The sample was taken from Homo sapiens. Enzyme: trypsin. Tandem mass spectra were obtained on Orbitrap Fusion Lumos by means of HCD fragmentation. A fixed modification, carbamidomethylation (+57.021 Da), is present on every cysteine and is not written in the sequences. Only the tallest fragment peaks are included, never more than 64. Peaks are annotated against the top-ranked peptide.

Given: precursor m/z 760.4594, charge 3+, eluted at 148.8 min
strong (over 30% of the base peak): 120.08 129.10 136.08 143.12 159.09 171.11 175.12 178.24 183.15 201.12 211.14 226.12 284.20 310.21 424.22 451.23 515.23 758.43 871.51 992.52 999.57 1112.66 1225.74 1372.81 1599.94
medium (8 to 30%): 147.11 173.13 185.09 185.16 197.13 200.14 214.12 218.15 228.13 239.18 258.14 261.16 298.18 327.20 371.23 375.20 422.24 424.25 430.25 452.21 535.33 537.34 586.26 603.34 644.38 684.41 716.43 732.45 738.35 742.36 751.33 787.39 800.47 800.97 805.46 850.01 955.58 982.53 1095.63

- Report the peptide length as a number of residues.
  A total of 20 residues.

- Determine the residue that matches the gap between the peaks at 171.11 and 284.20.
  The match is leucine or isoleucine (L/I): gap 113.09, residue mass 113.08.

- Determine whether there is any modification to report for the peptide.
  Negative.

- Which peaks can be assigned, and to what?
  {"y1+ +R": 175.12, "y5+": 644.38, "y6+ +N": 758.43, "y7+ +L": 871.51, "y8+ +Q": 999.57, "y9+ +L": 1112.66, "y10+ +I": 1225.74, "y11+ +F": 1372.81, "y13+ +NL": 1599.94, "y13++": 800.47, "y14++ +V": 850.01, "b2+ +GL": 171.11, "b3+ +L": 284.20, "b4+ +S": 371.23, "y3-NH3++": 200.14, "y9-NH3+": 1095.63, "a2+": 143.12, "int LS-CO": 173.13, "int PL-CO": 183.15, "int SP": 185.09, "int LS": 201.12, "int PL": 211.14, "int VN": 214.12, "int NL": 228.13, "int LF": 261.16, "int LSP": 298.18, "int PLV": 310.21, "int LVN": 327.20, "int NLF": 375.20, "int PLVN": 424.25, "int PLVNL": 537.34, "int PLVNLF": 684.41, "immonium F": 120.08, "y13++ isotope": 800.97}

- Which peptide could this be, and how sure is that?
  GLLSPLVNLFILQLNNNKIR [near certain]

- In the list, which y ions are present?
  y1, y5, y6, y7, y8, y9, y10, y11, y13 and y14.

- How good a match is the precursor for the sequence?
  Since the calculated m/z is 760.4581, the error works out to +1.7 ppm.

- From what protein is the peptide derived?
  Chondroadherin (CHAD, O15335), residues 141 to 160.

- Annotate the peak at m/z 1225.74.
  m/z 1225.74 represents y10+, namely the last 10 residues (ILQLNNNKIR), charge 1+.